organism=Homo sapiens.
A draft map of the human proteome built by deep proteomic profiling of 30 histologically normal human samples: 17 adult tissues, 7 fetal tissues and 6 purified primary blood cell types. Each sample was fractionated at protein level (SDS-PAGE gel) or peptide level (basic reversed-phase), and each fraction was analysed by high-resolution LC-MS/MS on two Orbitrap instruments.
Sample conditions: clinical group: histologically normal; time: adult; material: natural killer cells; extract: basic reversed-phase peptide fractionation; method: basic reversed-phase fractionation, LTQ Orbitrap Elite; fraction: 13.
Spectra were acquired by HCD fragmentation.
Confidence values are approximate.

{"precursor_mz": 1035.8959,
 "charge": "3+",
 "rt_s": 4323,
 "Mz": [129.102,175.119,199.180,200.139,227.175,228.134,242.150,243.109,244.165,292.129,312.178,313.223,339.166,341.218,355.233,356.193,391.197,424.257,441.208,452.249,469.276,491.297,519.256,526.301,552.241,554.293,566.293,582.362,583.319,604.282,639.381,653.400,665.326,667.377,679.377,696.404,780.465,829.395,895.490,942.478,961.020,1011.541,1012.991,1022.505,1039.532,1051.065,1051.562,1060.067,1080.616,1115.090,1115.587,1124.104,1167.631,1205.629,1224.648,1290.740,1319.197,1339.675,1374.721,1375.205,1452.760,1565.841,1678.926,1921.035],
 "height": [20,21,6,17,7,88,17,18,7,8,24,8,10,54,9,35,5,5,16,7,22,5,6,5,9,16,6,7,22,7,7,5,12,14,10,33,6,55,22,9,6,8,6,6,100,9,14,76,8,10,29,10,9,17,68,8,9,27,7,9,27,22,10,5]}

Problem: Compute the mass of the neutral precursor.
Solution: Evaluating 3 × (m/z − 1.00728) gives 3104.666 Da.

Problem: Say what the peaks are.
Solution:
175.119,y1
199.180,int. LL-CO
200.139,a2
227.175,int. LL
228.134,b2
242.150,int. LQ
243.109,int. QN
292.129,int. YQ
312.178,y2
313.223,a3
341.218,b3
355.233,int. LLQ
356.193,int. LQN
391.197,int. NLY
441.208,int. PTGGQ
452.249,b4-NH3
469.276,b4
519.256,int. QNLY
554.293,int. PTGGQL
566.293,b5-NH3
583.319,b5
604.282,y4
679.377,b6-NH3
696.404,b6
829.395,y6
895.490,y15-NH3++
942.478,y7
961.020,y17++
1011.541,y18++
1022.505,y8-NH3
1039.532,y8
1051.065,y19-H2O++
1051.562,y19-NH3++
1060.067,y19++
1115.090,y20-H2O++
1115.587,y20-NH3++
1124.104,y20++
1167.631,y9
1205.629,y21++
1224.648,y10
1319.197,y23++
1339.675,y11
1452.760,y12
1565.841,y13
1678.926,y14
1921.035,y17

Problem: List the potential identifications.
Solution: (carb)-ALLQNLYQPTGGQLLLDGKPLPQYEHR, probability 99%

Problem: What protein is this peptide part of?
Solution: Antigen peptide transporter 1 (TAP1, Q03518), residues 549 to 575.

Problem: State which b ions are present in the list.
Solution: b2, b3, b4, b5 and b6.

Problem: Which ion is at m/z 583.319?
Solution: m/z 583.319 is b5: the first 5 residues (ALLQN), charge 1+.

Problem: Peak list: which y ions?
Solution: y1, y2, y4, y6, y7, y8, y9, y10, y11, y12, y13, y14, y17, y18, y19, y20, y21 and y23.